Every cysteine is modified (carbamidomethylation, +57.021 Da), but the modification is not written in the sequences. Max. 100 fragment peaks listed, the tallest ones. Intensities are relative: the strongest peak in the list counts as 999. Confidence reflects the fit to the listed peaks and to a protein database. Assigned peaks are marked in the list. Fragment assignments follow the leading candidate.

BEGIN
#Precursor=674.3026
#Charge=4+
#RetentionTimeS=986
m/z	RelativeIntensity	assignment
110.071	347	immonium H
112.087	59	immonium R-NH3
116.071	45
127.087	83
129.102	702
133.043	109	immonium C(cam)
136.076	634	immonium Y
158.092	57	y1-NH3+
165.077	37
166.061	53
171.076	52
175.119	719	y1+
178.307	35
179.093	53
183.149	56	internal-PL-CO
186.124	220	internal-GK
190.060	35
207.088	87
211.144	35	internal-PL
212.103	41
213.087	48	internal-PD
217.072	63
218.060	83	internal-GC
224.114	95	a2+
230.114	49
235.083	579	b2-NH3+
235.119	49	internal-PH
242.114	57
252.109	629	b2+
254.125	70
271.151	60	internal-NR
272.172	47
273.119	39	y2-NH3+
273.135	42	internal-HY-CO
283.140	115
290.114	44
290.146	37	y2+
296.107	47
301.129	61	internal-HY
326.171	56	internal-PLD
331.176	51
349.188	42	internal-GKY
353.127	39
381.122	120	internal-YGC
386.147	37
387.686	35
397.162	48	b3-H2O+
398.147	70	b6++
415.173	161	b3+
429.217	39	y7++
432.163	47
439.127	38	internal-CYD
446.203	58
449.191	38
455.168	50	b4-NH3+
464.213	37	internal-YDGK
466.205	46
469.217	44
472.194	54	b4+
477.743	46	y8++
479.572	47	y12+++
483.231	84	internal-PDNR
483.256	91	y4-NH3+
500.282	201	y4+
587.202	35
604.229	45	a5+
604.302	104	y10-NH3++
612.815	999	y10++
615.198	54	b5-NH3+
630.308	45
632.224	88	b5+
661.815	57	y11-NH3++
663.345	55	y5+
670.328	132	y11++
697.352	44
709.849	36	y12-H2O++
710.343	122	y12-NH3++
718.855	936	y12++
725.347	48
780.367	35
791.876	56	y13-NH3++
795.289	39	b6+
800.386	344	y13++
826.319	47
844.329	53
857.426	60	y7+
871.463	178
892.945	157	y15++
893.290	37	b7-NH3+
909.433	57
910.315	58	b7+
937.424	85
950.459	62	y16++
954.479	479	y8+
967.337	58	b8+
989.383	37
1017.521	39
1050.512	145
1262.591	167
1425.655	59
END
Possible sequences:
#1 NHYGCYDGKYPDNRPHGYPLDR (confidence 0.99)
Mods: only the fixed ones
Elemental formula: C118H164N36O36S
Mass error: -0.6 ppm
Cleavages seen: 17 of 21
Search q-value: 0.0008
Protein: Tyrosinase copper-binding domain-containing protein (O3P69_015363, A0AAW0T582)
Protein positions: 628-649
Taxon: Scylla paramamosain
Peptide ends: one end was not made by the enzyme
Order not shown by the fragments: N1-H2, N13-R14, H16-G17, P19-L20

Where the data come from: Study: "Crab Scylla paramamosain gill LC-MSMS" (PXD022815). Species sampled: Scylla paramamosain. Proteins were proteolysed with trypsin. For these measurements the instrument was Orbitrap Fusion Lumos and fragmentation was done by HCD.